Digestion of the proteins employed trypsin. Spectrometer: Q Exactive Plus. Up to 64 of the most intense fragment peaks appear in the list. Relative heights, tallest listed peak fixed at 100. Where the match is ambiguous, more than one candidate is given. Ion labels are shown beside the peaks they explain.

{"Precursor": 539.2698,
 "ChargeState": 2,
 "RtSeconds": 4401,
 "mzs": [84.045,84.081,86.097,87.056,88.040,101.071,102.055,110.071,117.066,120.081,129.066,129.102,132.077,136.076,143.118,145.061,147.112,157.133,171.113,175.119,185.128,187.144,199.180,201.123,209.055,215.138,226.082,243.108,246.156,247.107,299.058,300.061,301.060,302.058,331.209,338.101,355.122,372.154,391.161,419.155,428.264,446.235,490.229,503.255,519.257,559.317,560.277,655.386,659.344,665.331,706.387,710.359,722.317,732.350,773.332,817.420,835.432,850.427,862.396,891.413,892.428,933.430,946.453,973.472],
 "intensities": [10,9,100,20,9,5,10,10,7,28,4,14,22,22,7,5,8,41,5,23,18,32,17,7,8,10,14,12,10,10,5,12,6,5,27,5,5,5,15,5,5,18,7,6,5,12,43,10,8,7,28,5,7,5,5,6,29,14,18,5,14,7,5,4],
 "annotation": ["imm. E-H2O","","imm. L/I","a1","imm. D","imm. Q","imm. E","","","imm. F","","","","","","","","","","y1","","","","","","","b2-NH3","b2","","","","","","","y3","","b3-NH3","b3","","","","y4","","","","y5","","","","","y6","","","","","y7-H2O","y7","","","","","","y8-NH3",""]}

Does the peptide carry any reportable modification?
No, none.

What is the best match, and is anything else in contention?
NQEFLDGVR (secure)